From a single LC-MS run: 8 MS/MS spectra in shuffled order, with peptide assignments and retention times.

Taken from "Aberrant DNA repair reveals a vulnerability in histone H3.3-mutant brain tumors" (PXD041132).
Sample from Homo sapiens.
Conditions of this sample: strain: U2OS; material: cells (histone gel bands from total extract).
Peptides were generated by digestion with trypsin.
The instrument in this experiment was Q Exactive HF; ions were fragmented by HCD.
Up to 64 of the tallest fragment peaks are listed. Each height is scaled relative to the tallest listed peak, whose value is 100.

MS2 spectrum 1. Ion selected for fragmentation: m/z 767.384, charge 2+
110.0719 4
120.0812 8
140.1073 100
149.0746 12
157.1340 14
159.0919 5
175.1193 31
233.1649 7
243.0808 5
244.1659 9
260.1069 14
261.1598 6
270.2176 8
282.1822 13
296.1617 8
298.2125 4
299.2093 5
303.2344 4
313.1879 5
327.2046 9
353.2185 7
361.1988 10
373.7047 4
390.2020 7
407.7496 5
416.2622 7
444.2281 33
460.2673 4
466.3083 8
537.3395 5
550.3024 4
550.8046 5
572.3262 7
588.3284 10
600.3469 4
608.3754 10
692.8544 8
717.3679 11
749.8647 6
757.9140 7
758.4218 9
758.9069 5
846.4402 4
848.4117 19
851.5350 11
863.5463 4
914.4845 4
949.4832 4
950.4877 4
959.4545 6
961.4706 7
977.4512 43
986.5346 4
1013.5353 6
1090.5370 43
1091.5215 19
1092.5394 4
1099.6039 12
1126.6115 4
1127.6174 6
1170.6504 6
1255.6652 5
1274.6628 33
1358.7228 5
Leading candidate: MQK[Propionyl]LEMEQVWR (0.90)
Explained peaks: y1 175.1193 | y2 361.1988 | y3 460.2673 | y4 588.3284 | y5 717.3679 | y6 848.4117 | y7 977.4512 | y8 1090.5370 | y9 1274.6628 | b2 260.1069 | b3 444.2281 | y10-H2O 2+ 692.8544 | b2-NH3 243.0808 | imm. W 159.0919
tR = 58.1 min

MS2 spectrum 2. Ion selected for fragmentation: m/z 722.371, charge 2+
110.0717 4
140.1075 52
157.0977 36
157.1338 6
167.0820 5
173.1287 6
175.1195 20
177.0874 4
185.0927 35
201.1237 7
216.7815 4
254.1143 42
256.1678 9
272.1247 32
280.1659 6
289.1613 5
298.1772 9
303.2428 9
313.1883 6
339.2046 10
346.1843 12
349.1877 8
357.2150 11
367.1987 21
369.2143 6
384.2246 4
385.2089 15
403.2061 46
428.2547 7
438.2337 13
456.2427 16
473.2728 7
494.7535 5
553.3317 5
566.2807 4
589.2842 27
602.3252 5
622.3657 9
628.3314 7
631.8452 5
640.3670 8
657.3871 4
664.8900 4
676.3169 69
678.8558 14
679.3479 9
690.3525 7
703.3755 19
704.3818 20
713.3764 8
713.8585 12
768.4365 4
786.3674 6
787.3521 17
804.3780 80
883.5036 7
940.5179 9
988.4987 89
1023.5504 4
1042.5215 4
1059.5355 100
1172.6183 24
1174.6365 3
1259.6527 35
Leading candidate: SPSLAK[Propionyl]QSWGGGGR (0.90)
Explained peaks: y1 175.1195 | y3 289.1613 | y4 346.1843 | y5 403.2061 | y6 589.2842 | y7 676.3169 | y8 804.3780 | y9 988.4987 | y9 2+ 494.7535 | y10 1059.5355 | y11 1172.6183 | y12 1259.6527 | y13 2+ 678.8558 | b2 185.0927 | b3 272.1247 | b4 385.2089 | b5 456.2427 | b6 640.3670 | y8-H2O 786.3674 | y8-NH3 787.3521 | b2-H2O 167.0820 | b3-H2O 254.1143 | b4-H2O 367.1987 | b5-H2O 438.2337 | a2 157.0977 | a4 357.2150 | a5 428.2547 | precursor-NH3 2+ 713.8585 | internal-SL-CO 173.1287 | internal-SL 201.1237 | internal-AK[Propionyl] 256.1678 | internal-PSL-H2O 280.1659 | internal-PSL 298.1772 | internal-K[Propionyl]Q 313.1883 | internal-PSLA 369.2143 | internal-AK[Propionyl]Q 384.2246 | internal-PSLAK[Propionyl] 553.3317
tR = 46.2 min

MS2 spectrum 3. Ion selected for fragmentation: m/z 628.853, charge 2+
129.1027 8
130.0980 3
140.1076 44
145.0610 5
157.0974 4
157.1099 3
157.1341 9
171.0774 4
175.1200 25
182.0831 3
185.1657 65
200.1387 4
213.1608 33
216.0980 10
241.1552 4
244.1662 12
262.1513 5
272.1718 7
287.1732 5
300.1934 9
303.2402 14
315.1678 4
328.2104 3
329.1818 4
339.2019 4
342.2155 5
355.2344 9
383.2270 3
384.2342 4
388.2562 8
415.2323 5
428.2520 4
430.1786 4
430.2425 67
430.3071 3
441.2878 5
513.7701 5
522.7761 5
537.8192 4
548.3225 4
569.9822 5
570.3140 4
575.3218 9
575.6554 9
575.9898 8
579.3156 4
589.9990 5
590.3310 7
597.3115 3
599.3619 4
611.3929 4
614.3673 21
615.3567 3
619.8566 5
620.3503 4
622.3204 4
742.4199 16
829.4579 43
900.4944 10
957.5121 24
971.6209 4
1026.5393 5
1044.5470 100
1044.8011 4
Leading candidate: VLSGASQK[Propionyl]PASR (0.90)
Explained peaks: y1 175.1200 | y2 262.1513 | y4 430.2425 | y5 614.3673 | y6 742.4199 | y7 829.4579 | y7 2+ 415.2323 | y8 900.4944 | y9 957.5121 | y10 1044.5470 | y10 2+ 522.7761 | y11 2+ 579.3156 | b2 213.1608 | b3 300.1934 | b5 428.2520 | y1-H2O 157.1099 | y10-H2O 1026.5393 | y10-H2O 2+ 513.7701 | y11-H2O 2+ 570.3140 | b4-H2O 339.2019 | a2 185.1657 | precursor-H2O 2+ 619.8566 | internal-SG 145.0610 | internal-SQ 216.0980 | internal-LSGA 329.1818
tR = 34.6 min

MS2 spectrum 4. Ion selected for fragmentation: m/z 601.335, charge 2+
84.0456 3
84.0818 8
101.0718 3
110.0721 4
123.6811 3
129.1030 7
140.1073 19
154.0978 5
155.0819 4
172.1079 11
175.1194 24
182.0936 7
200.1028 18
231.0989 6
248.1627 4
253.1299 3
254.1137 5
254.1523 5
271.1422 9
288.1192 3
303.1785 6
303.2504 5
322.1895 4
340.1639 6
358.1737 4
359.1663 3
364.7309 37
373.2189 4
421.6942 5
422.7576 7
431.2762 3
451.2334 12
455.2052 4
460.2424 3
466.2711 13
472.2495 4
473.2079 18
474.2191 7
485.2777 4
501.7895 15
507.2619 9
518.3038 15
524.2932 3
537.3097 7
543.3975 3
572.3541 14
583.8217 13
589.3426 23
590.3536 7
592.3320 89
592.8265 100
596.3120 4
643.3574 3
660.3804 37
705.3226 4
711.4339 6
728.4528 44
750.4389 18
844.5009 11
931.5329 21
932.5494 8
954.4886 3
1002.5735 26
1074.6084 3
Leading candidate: QAASK[Propionyl]AASKQR (0.90)
Explained peaks: y1 175.1194 | y2 303.1785 | y3 431.2762 | y4 518.3038 | y5 589.3426 | y6 660.3804 | y7 844.5009 | y7 2+ 422.7576 | y8 931.5329 | y8 2+ 466.2711 | y9 1002.5735 | y9 2+ 501.7895 | y10 2+ 537.3097 | b2 200.1028 | b3 271.1422 | b4 358.1737 | y6-NH3 643.3574 | b2-H2O 182.0936 | b3-H2O 253.1299 | b3-NH3 254.1137 | b4-H2O 340.1639 | b6-NH3 596.3120 | a1 101.0718 | a2 172.1079 | precursor-H2O 2+ 592.3320 | precursor-NH3 2+ 592.8265 | imm. Q-NH3 84.0456 | imm. K-NH3 84.0818
tR = 24.7 min

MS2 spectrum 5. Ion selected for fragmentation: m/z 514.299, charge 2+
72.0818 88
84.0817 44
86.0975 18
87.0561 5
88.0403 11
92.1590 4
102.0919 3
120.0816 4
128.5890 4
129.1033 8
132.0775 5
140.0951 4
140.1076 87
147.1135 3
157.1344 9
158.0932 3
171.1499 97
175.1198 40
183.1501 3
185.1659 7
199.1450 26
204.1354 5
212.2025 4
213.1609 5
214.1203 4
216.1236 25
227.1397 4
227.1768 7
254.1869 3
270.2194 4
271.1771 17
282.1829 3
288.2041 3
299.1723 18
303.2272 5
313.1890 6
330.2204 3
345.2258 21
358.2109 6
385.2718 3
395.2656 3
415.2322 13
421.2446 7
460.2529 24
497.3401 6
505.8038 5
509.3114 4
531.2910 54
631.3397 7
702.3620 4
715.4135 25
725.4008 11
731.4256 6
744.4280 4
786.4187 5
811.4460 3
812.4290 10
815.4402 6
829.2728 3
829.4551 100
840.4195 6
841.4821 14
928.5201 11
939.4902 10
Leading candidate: VVNK[Propionyl]ADAVR (0.90)
Explained peaks: y1 175.1198 | y3 345.2258 | y4 460.2529 | y5 531.2910 | y6 715.4135 | y6 2+ 358.2109 | y7 829.4551 | y7 2+ 415.2322 | y8 928.5201 | b2 199.1450 | b3 313.1890 | y1-NH3 158.0932 | y7-H2O 811.4460 | y7-NH3 812.4290 | a2 171.1499 | internal-VN 214.1203 | internal-NK[Propionyl]-CO 271.1771 | internal-NK[Propionyl] 299.1723 | imm. V 72.0818 | imm. N 87.0561 | imm. D 88.0403
tR = 36.9 min

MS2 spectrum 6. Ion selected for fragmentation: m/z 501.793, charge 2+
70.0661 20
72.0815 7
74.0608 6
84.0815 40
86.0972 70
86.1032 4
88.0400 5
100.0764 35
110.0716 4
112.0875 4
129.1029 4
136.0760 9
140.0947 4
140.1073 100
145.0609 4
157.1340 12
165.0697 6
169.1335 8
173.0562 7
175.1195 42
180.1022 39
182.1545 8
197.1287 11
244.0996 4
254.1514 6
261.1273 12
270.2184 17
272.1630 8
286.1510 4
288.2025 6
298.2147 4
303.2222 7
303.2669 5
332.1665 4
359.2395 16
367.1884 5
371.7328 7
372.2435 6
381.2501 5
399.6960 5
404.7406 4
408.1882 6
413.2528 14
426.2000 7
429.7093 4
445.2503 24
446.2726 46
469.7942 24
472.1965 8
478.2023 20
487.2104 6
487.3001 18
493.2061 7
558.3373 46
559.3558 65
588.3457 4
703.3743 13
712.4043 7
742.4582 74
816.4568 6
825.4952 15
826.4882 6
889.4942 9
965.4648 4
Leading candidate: IM[Oxidation]K[Propionyl]AQALR (0.90)
Explained peaks: y1 175.1195 | y2 288.2025 | y3 359.2395 | y4 487.3001 | y5 558.3373 | y6 742.4582 | y6 2+ 371.7328 | y7 889.4942 | b2 261.1273 | b3 445.2503 | y7-CH4SO 825.4952 | b2-CH4SO 197.1287 | b3-CH4SO 381.2501 | precursor-CH4SO 2+ 469.7942 | imm. L/I 86.0972 | imm. R-NH3 112.0875
tR = 39.0 min

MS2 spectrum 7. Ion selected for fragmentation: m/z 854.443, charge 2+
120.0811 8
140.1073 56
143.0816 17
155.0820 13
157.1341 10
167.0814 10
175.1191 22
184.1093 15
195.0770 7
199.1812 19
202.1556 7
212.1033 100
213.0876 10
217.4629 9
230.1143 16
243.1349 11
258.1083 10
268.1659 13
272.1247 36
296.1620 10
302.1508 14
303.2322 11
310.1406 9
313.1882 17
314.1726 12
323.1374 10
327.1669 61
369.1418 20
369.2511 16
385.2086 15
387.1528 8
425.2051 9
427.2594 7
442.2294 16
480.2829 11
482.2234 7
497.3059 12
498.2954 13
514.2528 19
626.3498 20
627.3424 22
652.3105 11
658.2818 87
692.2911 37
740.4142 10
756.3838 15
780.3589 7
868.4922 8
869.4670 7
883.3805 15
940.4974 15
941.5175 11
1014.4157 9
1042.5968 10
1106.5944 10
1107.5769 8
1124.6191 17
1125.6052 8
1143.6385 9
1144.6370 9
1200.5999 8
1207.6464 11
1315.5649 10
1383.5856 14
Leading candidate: AAELELEK[Propionyl]K[Propionyl]QEPNP (0.90)
Explained peaks: y2 230.1143 | y3 327.1669 | b2 143.0816 | b3 272.1247 | b4 385.2086 | b5 514.2528 | b6 627.3424 | b7 756.3838 | b8 940.4974 | b9 1124.6191 | y2-H2O 212.1033 | y2-NH3 213.0876 | y3-NH3 310.1406 | internal-AEL-H2O 296.1620 | internal-AEL 314.1726 | internal-LEK[Propionyl] 427.2594 | internal-K[Propionyl]QE 442.2294 | internal-EK[Propionyl]K[Propionyl]-H2O 480.2829 | internal-K[Propionyl]K[Propionyl]Q 497.3059 | internal-EK[Propionyl]K[Propionyl] 498.2954 | internal-EK[Propionyl]K[Propionyl]Q 626.3498
tR = 55.0 min

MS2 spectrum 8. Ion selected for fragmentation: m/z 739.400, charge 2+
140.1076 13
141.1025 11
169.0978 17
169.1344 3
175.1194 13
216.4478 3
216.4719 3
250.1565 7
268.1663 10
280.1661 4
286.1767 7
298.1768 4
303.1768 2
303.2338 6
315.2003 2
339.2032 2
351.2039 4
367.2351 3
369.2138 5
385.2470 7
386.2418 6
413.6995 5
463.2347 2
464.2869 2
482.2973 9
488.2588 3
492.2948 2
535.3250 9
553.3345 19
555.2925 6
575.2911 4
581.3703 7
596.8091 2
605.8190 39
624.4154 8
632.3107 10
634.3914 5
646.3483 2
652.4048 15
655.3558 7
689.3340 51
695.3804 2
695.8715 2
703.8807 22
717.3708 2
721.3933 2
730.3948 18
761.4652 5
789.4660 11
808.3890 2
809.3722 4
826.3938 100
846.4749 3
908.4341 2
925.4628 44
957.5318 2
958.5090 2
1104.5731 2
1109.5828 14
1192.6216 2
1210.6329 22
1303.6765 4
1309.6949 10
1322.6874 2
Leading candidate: APVTK[Propionyl]VHGGSGGAQR (0.90)
Explained peaks: y1 175.1194 | y2 303.1768 | y5 488.2588 | y6 575.2911 | y7 632.3107 | y8 689.3340 | y9 826.3938 | y9 2+ 413.6995 | y10 925.4628 | y10 2+ 463.2347 | y11 1109.5828 | y11 2+ 555.2925 | y12 1210.6329 | y12 2+ 605.8190 | y13 1309.6949 | y13 2+ 655.3558 | y14 2+ 703.8807 | b2 169.0978 | b3 268.1663 | b4 369.2138 | b5 553.3345 | b6 652.4048 | b7 789.4660 | b12 1104.5731 | b14 1303.6765 | y9-H2O 808.3890 | y9-NH3 809.3722 | y10-NH3 908.4341 | y12-H2O 1192.6216 | y12-H2O 2+ 596.8091 | y13-H2O 2+ 646.3483 | b3-H2O 250.1565 | b4-H2O 351.2039 | b5-H2O 535.3250 | b6-H2O 634.3914 | a2 141.1025 | a7 761.4652 | precursor-H2O 2+ 730.3948 | internal-PVT-H2O 280.1661 | internal-TK[Propionyl] 286.1767 | internal-PVT 298.1768 | internal-VTK[Propionyl]-H2O 367.2351 | internal-VTK[Propionyl] 385.2470 | internal-PVTK[Propionyl] 482.2973 | internal-PVTK[Propionyl]V 581.3703
tR = 31.3 min